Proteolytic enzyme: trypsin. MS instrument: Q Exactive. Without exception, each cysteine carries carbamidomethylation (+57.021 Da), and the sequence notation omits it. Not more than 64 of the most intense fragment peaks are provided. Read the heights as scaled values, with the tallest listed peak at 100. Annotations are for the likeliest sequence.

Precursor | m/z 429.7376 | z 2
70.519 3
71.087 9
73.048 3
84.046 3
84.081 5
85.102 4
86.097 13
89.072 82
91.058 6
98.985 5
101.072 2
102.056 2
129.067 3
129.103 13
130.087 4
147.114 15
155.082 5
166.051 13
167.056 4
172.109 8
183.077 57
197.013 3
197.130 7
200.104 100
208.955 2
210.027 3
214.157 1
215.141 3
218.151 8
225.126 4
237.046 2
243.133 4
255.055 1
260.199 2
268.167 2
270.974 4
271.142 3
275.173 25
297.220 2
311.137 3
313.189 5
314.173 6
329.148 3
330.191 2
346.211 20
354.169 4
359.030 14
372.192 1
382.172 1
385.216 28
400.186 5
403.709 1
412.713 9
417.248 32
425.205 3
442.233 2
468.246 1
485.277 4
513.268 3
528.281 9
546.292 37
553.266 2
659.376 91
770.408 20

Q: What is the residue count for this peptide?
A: 9 amino acid residues.

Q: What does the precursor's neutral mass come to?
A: Applying (m/z − 1.00728) × 2 yields 857.461 Da.

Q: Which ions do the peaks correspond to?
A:
147.114  y1 +K
218.151  y2 +A
275.173  y3 +G
346.211  y4 +A
417.248  y5 +A
546.292  y6 +E
659.376  y7 +L
330.191  y7++
200.104  b2 +AQ
313.189  b3 +L
442.233  b4 +E
513.268  b5 +A
129.103  y1-H2O
130.087  y1-NH3
528.281  y6-H2O
770.408  y8-NH3
385.216  y8-H2O++
183.077  b2-NH3
425.205  b4-NH3
172.109  a2
485.277  a5
129.067  internal-AG
215.141  internal-LE-CO
225.126  internal-LE-H2O
243.133  internal-LE
271.142  internal-AAGA
314.173  internal-LEA
329.148  internal-EAAG
84.046  Imm-E-H2O
84.081  Imm-K-NH3
86.097  Imm-L/I
101.072  Imm-Q
102.056  Imm-E

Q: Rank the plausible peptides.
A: AQLEAAGAK
Confidence in the match: secure

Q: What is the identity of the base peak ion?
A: The signal at m/z 200.104 is annotated b2: the first 2 residues (AQ), charge 1+.

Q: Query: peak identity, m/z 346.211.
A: It is y4 at m/z 346.211: the last 4 residues (AGAK), charge 1+.

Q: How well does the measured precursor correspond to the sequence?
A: Error 0.0 ppm vs. calculated m/z 429.7376.

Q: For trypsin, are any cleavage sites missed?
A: No, none.